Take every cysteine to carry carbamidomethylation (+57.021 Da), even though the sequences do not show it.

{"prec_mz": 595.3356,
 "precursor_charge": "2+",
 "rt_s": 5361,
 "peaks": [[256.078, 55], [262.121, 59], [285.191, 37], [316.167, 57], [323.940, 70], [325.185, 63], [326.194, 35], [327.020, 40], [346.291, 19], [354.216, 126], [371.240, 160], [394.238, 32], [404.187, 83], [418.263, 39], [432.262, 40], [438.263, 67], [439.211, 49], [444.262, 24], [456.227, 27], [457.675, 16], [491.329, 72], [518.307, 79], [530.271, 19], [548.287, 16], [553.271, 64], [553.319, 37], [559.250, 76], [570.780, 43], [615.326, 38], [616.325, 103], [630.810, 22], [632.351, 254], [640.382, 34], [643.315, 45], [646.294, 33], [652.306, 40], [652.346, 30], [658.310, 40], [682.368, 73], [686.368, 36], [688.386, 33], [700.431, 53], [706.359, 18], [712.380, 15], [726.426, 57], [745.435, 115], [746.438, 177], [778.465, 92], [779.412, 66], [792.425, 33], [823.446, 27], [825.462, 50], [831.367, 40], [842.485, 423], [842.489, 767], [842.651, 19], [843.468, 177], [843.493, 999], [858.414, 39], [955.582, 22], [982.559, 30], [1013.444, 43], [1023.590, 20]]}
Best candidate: FSIPLNFPVR (confidence 0.99)
Modified residues: none | Share of listed intensity explained: 30% | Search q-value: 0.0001 | Protein match: Uncharacterized chloride channel protein C887.02 (SPBC887.02, O94287) | Protein positions: 518-527 | Precursor neutral mass: 1188.657 Da | Order not shown by the fragments: F1-I3, P8-R10
Ions assigned: 325.185 = internal-PLN | 354.216 = y3-NH3 | 371.240 = y3 | 518.307 = y4 | 615.326 = y5-NH3 | 632.351 = y5 | 745.435 = y6 | 825.462 = y7-NH3 | 842.489 = y7

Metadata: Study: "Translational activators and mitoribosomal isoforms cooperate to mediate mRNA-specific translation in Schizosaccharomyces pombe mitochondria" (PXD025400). Sample species: Schizosaccharomyces pombe 927. Conditions of this sample: material: mitochondria; extract: anti-cMyc immunoprecipitate. Protease used: trypsin. Data acquired on timsTOF Pro.